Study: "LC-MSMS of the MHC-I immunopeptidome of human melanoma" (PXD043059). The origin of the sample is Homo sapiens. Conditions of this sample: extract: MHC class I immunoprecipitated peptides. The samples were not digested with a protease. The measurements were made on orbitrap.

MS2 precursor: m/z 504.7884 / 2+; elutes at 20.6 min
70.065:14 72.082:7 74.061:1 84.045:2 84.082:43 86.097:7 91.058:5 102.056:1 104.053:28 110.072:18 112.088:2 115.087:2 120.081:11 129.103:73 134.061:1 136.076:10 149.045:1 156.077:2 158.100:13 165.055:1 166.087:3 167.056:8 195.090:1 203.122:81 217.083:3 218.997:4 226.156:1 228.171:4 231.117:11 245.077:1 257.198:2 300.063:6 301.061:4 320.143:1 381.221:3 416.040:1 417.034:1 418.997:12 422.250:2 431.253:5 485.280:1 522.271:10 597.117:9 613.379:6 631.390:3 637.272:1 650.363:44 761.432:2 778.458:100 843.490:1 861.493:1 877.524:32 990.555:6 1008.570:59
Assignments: 778.458 is y6 | 203.122 is a2 | 1008.570 is precursor | 650.363 is y5 | 84.082 is imm. K-17 | 877.524 is y7 | 104.053 is imm. M | 231.117 is b2 | 120.081 is imm. F | 522.271 is y4 | 72.082 is imm. V | 228.171 is internal VK | 166.087 is y1 | 381.221 is y6-17^2 | 84.045 is imm. E-18 | 761.432 is y6-17 | 422.250 is b7^2 | 257.198 is internal KK | 112.088 is imm. R-17 | 102.056 is imm. E | 843.490 is b7
Proposed sequence: MVKKRAEF
Match confidence: 0.99
Theoretical neutral mass: 1007.5586 Da; Share of listed intensity explained: 67%; Bond coverage: 5 of 7; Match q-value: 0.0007; Source protein: Filamin-A (FLNA, P21333); Species: Homo sapiens; Measured neutral mass: 1007.562 Da